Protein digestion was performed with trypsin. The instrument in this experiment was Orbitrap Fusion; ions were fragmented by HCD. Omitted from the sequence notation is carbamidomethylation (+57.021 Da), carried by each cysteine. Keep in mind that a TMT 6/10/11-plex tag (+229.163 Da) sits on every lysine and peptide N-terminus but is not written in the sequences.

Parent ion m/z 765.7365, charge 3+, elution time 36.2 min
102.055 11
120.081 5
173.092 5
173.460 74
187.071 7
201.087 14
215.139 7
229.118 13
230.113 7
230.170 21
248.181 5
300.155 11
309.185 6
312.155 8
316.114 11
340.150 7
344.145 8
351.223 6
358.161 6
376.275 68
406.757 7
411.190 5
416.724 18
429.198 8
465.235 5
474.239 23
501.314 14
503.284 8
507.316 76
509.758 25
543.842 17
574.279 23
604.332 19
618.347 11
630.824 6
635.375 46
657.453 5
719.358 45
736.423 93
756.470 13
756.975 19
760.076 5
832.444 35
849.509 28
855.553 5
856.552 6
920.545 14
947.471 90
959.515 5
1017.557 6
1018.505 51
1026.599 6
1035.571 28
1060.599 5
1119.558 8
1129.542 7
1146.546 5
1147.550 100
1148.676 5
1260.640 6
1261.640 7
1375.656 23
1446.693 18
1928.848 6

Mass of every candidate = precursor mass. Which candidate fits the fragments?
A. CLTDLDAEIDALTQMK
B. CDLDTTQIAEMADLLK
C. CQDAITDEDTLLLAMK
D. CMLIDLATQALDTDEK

A, i.e. CLTDLDAEIDALTQMK. Number of matched b and y ions: 17 for A, 1 for B, 2 for C and 1 for D.

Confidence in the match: 0.99
Interpreted peaks: Imm-E at 102.055, int. AE-CO at 173.092, int. DA at 187.071, int. AE at 201.087, int. LT at 215.139, int. DL at 229.118, int. TQ at 230.113, whole tag at 230.170, int. LDA at 300.155, int. DAE at 316.114, int. EID-H2O at 340.150, int. DLD at 344.145, int. EID at 358.161, y1 at 376.275, int. LDAE at 429.198, int. LTQM at 474.239, b2 at 503.284, y2 at 507.316, b3 at 604.332, y3-NH3 at 618.347, y3 at 635.375, b4 at 719.358, y4 at 736.423, b5 at 832.444, y5 at 849.509, y6 at 920.545, b6 at 947.471, y7-H2O at 1017.557, b7 at 1018.505, y7 at 1035.571, a8 at 1119.558, b8-H2O at 1129.542, b8 at 1147.550, b9 at 1260.640, b9 iso1 at 1261.640, b10 at 1375.656, b11 at 1446.693